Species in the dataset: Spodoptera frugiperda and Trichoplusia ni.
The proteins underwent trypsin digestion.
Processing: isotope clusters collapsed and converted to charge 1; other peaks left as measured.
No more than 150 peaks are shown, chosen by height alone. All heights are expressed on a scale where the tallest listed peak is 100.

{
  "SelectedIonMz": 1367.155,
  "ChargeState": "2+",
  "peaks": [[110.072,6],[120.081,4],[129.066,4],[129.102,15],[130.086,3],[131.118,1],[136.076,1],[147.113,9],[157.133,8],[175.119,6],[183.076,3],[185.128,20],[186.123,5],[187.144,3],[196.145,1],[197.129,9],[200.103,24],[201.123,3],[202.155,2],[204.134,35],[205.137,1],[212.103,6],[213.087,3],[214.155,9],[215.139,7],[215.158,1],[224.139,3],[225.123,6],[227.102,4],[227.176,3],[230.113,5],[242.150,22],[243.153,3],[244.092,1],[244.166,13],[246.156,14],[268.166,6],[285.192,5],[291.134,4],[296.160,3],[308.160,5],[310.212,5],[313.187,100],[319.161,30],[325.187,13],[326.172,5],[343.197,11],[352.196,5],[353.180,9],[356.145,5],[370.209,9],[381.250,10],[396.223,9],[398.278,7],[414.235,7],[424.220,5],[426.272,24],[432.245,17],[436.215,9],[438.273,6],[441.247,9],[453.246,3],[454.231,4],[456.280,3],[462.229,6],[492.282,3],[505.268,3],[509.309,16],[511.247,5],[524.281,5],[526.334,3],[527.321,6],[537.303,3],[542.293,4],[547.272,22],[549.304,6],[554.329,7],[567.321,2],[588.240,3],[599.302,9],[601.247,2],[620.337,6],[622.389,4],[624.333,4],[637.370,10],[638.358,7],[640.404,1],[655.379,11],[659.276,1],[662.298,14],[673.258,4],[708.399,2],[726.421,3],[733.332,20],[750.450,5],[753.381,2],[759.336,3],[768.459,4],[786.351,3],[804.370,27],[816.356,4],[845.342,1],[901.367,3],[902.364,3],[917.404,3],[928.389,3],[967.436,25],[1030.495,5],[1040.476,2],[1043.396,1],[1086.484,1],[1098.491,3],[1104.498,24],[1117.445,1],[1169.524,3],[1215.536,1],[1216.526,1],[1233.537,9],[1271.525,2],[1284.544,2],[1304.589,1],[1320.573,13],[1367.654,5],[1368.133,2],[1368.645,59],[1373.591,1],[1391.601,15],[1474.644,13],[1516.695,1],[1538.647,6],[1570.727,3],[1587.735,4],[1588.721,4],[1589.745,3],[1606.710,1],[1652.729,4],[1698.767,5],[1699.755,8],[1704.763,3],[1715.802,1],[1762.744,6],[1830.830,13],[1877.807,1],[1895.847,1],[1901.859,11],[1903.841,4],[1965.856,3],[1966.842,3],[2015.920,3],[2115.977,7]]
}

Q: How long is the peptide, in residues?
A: Peptide length = 25 residues.

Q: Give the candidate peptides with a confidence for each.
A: IAQLQTLADQLM(+15.99)ASEHYAADDIDGK 0.99

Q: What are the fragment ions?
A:
313.187,b3+
204.134,y2+
319.161,y3+
804.370,y8+
967.436,y9+
1104.498,y10+
426.272,b4+
200.103,int AQ
547.272,y5+
242.150,int QL
733.332,y7+
185.128,b2+
432.245,y4+
1391.601,y13+
129.102,y1-H2O+
662.298,y6+
325.187,int LQT-H2O
1474.644,y14-CH4SO+
1320.573,y12+
655.379,b6+
343.197,int LQT
1901.859,y18-CH4SO+
637.370,b6-H2O+
147.113,y1+
370.209,int QLQ
1233.537,y11+
214.155,int QL-CO
197.129,int TL-H2O
441.247,int AQLQ
157.133,a2+
414.235,y4-H2O+
2115.977,y20-CH4SO+
398.278,a4+
215.139,int TL
554.329,b5+
212.103,int QT-H2O
1762.744,y16-NH3+
1538.647,y14+
110.072,imm(H)
285.192,a3+
750.450,b7-H2O+
186.123,y2-H2O+
230.113,int QT
768.459,b7+
1587.735,y15-CH4SO+
537.303,b5-NH3+
130.086,y1-NH3+
456.280,int LQTL
187.144,int TL-CO
296.160,b3-NH3+
243.153,int QL isotope
526.334,a5+
1965.856,y18+
1086.484,y10-H2O+
244.092,int DQ
205.137,y2+ isotope
215.158,int QL-CO isotope
1373.591,y13-H2O+
1215.536,y11-H2O+
136.076,imm(Y)

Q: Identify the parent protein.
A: Spectrin alpha chain isoform X1 (LOC118262349, A0A9R0DVP7, Spodoptera frugiperda), residues 1474 to 1498.

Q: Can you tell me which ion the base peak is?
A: The peak at m/z 313.187 is b3+: the first 3 residues (IAQ), charge 1+.